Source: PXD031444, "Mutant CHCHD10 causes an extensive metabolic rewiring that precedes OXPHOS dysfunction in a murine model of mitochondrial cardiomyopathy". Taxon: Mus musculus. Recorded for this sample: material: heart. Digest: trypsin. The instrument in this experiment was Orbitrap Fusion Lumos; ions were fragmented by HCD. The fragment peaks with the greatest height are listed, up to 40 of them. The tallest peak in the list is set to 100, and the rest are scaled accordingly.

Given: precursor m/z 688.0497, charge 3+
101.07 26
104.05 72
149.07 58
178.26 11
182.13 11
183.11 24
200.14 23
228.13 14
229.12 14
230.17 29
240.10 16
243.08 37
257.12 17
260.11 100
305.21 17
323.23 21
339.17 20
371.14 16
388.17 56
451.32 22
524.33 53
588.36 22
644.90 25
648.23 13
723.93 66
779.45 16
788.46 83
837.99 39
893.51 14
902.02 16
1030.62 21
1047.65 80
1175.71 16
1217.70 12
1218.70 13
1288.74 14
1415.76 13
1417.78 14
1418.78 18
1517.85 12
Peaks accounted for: 260.11 -> b2; 788.46 -> y11++; 1047.65 -> y6; 104.05 -> M immonium; 723.93 -> y10++; 388.17 -> b3; 524.33 -> y6++; 837.99 -> y12++; 243.08 -> b2-NH3; 101.07 -> Q immonium; 644.90 -> y8++; 200.14 -> int(QV-CO); 451.32 -> y1; 588.36 -> y7++; 1030.62 -> y6-NH3; 257.12 -> int(QQ); 305.21 -> tag ion; 371.14 -> b3-NH3; 1175.71 -> y7; 902.02 -> y13++; 779.45 -> y11-H2O++; 893.51 -> y13-NH3++; 228.13 -> int(QV); 229.12 -> int(VE)
Best hit: MQQVEASLQPETLRK[TMTpro]
Match probability: 0.99
PTMs: a TMTpro tag on K15 | Formula: C82[13C]7H153N23[15N]2O28S | Calculated mass: 2061.1213 Da | Error: +2.9 ppm | Share of listed intensity explained: 74% | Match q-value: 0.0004